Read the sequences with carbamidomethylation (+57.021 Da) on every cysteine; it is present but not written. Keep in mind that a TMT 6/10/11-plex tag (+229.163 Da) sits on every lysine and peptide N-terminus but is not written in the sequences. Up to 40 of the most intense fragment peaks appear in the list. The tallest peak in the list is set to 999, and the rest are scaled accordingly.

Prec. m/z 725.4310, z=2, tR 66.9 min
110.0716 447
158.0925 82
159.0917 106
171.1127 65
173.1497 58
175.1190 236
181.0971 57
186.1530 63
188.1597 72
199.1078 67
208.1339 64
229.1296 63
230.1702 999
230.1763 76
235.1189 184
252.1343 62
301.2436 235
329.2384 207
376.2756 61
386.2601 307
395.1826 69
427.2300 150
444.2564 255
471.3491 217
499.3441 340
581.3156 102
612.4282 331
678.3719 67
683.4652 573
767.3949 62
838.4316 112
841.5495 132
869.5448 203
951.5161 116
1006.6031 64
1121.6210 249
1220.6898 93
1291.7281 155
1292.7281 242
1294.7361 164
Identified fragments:
110.0716 → immonium H
158.0925 → y_1-NH3
159.0917 → immonium W
171.1127 → GI internal
175.1190 → y_1
181.0971 → PT-H2O internal
199.1078 → PT internal
229.1296 → y_2-NH3
230.1702 → intact tag
235.1189 → HP internal
301.2436 → a_1
329.2384 → b_1
386.2601 → b_2
395.1826 → AWH internal
427.2300 → y_4-NH3
444.2564 → y_4
471.3491 → a_3
499.3441 → b_3
581.3156 → y_5
612.4282 → b_4
683.4652 → b_5
767.3949 → y_6
838.4316 → y_7
841.5495 → a_6
869.5448 → b_6
951.5161 → y_8
1006.6031 → b_7
1121.6210 → y_10
Likeliest peptide: VGIIAWHPTAR
Match confidence: 99%
PTMs: only the fixed ones; Bonds covered: 8 of 10; Taxon: Homo sapiens; Precursor neutral mass: 1448.847 Da; Order not fixed by the main ion series: P8-A10

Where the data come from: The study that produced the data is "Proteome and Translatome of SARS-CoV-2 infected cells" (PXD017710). Species of origin: Homo sapiens. The sample: run type: fraction series; material: cells; fraction: 8. Protein digestion was performed with trypsin. Run on Q Exactive HF, fragmented with HCD.